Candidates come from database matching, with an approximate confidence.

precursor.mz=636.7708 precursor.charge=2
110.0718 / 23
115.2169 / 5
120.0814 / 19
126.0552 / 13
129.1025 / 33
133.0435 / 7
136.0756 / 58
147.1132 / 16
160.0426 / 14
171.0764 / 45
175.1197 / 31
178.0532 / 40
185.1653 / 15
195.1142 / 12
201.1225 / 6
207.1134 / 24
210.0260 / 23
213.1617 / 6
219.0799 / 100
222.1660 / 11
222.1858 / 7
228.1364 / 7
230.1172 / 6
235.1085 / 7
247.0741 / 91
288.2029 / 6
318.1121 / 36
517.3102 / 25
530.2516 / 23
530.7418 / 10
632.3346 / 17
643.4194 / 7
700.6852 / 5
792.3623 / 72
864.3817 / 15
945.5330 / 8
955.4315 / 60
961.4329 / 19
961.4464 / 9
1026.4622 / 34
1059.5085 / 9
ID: DMAYC[+57.0215]DTQLR
Assignment confidence: 0.99
Also possible: none in contention
Modified residues: carbamidomethylation on C5; Formula: C51H81N15O19S2; Calculated mass: 1271.5275 Da; Mass error: -0.3 ppm; Backbone bonds with an ion: 7 of 9; Species: Homo sapiens; Observed mass: 1271.527 Da; Residues the ladder does not order: D1-M2, T7-Q8
Matched peaks:
110.0718 / 23 ?
115.2169 / 5 ?
120.0814 / 19 ?
126.0552 / 13 ?
129.1025 / 33 ?
133.0435 / 7 imm C(cam)
136.0756 / 58 imm Y
147.1132 / 16 ?
160.0426 / 14 ?
171.0764 / 45 ?
175.1197 / 31 y(1)
178.0532 / 40 ?
185.1653 / 15 ?
195.1142 / 12 ?
201.1225 / 6 ?
207.1134 / 24 internal AY-CO
210.0260 / 23 ?
213.1617 / 6 ?
219.0799 / 100 a(2)
222.1660 / 11 ?
222.1858 / 7 ?
228.1364 / 7 ?
230.1172 / 6 ?
235.1085 / 7 internal AY
247.0741 / 91 b(2)
288.2029 / 6 y(2)
318.1121 / 36 b(3)
517.3102 / 25 y(4)
530.2516 / 23 ?
530.7418 / 10 ?
632.3346 / 17 y(5)
643.4194 / 7 ?
700.6852 / 5 ?
792.3623 / 72 y(6)
864.3817 / 15 ?
945.5330 / 8 ?
955.4315 / 60 y(7)
961.4329 / 19 ?
961.4464 / 9 ?
1026.4622 / 34 y(8)
1059.5085 / 9 ?

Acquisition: Protease: trypsin. Instrument | Orbitrap Fusion. Fragments with a clear isotope pattern were recalculated as singly charged ions.